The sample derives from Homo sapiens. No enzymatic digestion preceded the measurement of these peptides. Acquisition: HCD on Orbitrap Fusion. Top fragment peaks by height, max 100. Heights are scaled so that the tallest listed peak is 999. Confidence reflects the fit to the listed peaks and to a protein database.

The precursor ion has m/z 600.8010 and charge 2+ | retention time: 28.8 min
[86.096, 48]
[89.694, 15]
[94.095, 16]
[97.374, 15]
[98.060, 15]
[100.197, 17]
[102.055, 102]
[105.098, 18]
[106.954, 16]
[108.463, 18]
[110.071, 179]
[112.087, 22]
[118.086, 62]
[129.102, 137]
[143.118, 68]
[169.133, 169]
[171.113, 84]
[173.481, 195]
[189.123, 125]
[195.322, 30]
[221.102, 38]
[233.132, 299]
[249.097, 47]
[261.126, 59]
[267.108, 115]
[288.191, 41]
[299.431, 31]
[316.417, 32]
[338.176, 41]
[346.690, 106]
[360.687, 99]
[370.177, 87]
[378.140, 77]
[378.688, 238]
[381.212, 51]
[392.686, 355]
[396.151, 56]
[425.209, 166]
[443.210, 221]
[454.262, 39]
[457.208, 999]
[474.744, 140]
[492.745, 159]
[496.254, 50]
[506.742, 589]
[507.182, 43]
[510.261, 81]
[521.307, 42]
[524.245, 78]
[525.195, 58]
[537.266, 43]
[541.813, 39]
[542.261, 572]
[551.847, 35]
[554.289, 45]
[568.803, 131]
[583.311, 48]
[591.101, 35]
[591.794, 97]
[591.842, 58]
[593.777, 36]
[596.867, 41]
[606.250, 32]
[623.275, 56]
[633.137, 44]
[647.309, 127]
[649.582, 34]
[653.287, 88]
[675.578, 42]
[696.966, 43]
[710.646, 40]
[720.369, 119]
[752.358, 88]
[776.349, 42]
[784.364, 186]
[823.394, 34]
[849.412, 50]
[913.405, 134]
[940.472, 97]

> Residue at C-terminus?
Valine [V].

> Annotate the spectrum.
[(118.086, "y1 +V"), (189.123, "y2 +A"), (288.191, "y3 +V"), (554.289, "y5 +HE"), (940.472, "y8 +KEE"), (261.126, "b2 +M[+15.9949]L"), (647.309, "b5 +KEE"), (784.364, "b6 +H"), (392.686, "b6++"), (913.405, "b7 +E"), (457.208, "b7++"), (506.742, "b8++ +V"), (542.261, "b9++ +A"), (171.113, "y2-H2O"), (454.262, "b4-CH4SO"), (583.311, "b5-CH4SO"), (720.369, "b6-CH4SO"), (849.412, "b7-CH4SO"), (233.132, "a2"), (568.803, "precursor-CH4SO++"), (591.794, "precursor-H2O++"), (249.097, "internal EH-H2O"), (267.108, "internal EH"), (378.140, "internal EEH-H2O"), (396.151, "internal EEH"), (524.245, "internal KEEH"), (525.195, "internal EEHE"), (86.096, "Imm-L/I"), (102.055, "Imm-E"), (110.071, "Imm-H")]

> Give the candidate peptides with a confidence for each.
1. M[+15.9949]LKEEHEVAV (prob. 99%)

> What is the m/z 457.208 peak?
At m/z 457.208 the ion is b7++, which denotes the first 7 residues (MLKEEHE), charge 2+.

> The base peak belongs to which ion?
At m/z 457.208: b7++, corresponding to the first 7 residues (MLKEEHE), charge 2+.